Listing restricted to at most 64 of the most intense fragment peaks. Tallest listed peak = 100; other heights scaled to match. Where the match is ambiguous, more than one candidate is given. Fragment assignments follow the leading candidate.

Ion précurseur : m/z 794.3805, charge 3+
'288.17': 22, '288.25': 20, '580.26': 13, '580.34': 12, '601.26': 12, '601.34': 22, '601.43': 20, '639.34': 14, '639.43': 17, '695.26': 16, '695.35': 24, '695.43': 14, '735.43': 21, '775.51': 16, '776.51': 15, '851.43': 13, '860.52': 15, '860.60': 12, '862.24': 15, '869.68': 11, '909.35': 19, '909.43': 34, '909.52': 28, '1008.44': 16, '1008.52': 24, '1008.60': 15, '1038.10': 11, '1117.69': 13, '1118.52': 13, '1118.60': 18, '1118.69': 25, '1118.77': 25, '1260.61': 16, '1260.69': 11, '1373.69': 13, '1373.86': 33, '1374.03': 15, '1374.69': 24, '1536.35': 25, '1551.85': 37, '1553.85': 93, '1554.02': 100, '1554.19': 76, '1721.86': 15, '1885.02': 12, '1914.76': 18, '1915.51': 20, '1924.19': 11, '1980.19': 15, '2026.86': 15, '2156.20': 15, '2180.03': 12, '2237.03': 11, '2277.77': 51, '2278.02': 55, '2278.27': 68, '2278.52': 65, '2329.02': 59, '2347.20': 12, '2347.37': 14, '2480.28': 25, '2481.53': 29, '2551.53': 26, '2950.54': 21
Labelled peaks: {"580.26": "y5", "695.35": "y6", "909.43": "y8", "1008.52": "y9", "1260.61": "b12", "1373.86": "b13", "860.52": "a9", "1118.60": "a11"}
Proposed peptide: AAIIEYLGGEENIVDVDSC(+57.02)ASR - 85%
Calculated monoisotopic mass: 2380.1217 Da; Explained intensity: 11%; Bonds covered: 5 of 21; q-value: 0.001; Peptide ends: one end was not made by the enzyme; Order not shown by the fragments: A1-N12, D15-V16, S18-R22

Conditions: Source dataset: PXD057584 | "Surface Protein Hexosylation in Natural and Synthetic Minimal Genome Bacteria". The study's record names Mycoplasmoides genitalium G37 and Mycoplasma mycoides subsp. capri str. GM12. Sample conditions: strain: JCVI-Syn3A; material: membrane-enriched cell fraction; genotype: synthetic minimal genome; medium: SP4 medium with 3 mg/mL maltose; time: stationary phase; extract: trypsin/Lys-C digest, C18 cleanup. The digestion used trypsin. The instrument used was LTQ Orbitrap Velos Pro. Low-resolution MS/MS; allow 0.5 m/z on fragment masses.